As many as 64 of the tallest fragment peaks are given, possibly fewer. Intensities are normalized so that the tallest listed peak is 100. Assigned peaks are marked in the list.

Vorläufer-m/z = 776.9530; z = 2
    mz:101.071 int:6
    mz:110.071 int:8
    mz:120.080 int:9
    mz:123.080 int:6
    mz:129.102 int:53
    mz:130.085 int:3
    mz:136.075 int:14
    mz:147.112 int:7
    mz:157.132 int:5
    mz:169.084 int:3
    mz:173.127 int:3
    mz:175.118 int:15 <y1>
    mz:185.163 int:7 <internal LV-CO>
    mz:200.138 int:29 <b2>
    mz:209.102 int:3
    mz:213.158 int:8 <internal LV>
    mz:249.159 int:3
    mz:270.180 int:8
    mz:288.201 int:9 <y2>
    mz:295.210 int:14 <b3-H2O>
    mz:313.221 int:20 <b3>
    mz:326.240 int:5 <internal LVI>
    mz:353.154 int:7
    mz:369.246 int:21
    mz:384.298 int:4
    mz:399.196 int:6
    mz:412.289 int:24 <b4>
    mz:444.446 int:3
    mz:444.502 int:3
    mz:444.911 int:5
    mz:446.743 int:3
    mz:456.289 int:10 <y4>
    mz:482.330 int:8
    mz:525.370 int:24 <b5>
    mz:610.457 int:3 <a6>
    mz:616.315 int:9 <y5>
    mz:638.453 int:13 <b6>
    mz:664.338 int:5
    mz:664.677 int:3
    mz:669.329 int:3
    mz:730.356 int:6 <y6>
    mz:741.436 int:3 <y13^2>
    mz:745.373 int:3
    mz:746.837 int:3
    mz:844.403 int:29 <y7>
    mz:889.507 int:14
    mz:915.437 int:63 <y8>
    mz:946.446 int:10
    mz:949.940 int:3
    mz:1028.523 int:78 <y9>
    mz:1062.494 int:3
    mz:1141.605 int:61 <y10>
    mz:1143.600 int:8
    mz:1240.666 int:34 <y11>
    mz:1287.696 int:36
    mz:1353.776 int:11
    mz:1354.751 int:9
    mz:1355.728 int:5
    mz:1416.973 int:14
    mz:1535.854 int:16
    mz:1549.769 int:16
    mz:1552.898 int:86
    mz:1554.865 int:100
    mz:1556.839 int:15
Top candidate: AKLVILANNC[+57.0215]PALR, almost certain
Theoretical neutral mass: 1551.8919 Da | Precursor mass error: -0.3 ppm | Backbone bonds with an ion: 12 of 13 | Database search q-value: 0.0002 | Measured neutral mass: 1551.891 Da | Residues the ladder does not order: P11-A12

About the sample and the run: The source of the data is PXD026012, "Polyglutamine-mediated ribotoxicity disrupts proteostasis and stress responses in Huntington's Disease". The study covers Homo sapiens and Mus musculus. Recorded for this sample: method: HCD, Orbitrap MS/MS peak list (MaxQuant). Enzymatic digestion was performed using trypsin. The peak lists were processed by MaxQuant, which moves fragments of known charge to their 1+ m/z.